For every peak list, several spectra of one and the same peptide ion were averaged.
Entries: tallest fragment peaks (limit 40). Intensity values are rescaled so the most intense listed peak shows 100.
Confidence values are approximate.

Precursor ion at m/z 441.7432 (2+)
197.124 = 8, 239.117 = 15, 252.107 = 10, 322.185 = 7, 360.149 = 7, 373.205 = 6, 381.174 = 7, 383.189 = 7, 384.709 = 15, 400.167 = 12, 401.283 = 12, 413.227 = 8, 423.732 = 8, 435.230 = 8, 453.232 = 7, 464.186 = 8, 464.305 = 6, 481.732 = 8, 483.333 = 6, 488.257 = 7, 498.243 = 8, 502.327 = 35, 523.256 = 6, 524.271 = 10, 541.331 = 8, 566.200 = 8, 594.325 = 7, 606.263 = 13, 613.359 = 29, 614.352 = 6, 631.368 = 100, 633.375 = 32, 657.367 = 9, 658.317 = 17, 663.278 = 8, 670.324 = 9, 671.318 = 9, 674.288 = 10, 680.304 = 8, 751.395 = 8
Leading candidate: GGHETLIR, 0.99
Share of listed intensity explained: 45% | Order not shown by the fragments: L6-R8
Annotated peaks: 631.368 = y5+ | 502.327 = y4+ | 613.359 = y5-H2O+ | 384.709 = y6++ | 401.283 = y3+ | 252.107 = b3+ | 413.227 = y7++ | 751.395 = y6-NH3+ | 464.186 = b5-H2O+ | 614.352 = y5-NH3+

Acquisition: Organism(s): Zea mays. The fragmentation method was CID.